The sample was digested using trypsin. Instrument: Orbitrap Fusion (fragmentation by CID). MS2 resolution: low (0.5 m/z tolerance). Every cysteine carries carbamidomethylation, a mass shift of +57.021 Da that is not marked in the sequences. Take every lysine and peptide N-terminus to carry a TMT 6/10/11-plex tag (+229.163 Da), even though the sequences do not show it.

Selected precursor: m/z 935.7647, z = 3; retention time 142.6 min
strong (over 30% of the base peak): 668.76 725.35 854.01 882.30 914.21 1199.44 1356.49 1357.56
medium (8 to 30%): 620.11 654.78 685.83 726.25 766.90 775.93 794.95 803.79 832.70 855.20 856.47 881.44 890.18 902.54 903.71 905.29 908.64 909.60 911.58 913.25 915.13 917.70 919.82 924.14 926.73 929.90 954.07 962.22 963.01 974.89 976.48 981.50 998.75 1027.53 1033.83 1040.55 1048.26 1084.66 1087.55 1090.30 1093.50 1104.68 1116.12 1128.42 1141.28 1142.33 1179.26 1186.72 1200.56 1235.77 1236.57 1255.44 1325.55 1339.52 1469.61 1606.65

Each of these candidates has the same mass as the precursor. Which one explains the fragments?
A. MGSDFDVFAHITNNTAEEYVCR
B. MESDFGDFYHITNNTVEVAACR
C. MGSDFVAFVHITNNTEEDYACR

A
Matched fragment ions of the b and y series: 28 for A, 3 for B and 7 for C.

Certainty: 99%
Explained peaks: 726.25 y5, 1141.28 y9, 1255.44 y10 +N, 1356.49 y11 +T, 1469.61 y12 +I, 1606.65 y13 +H, 803.79 y13(2+), 1093.50 y18(2+), 620.11 b4, 882.30 b6 +FD, 981.50 b7 +V, 1128.42 b8 +F, 1199.44 b9 +A, 668.76 b10(2+) +H, 725.35 b11(2+) +I, 775.93 b12(2+) +T, 890.18 b14(2+) +NN, 1040.55 b17(2+) +TAE, 1186.72 b19(2+) +EY, 929.90 precursor-H2O(3+), 1142.33 y9+i, 1200.56 b9+i, 1357.56 y11+i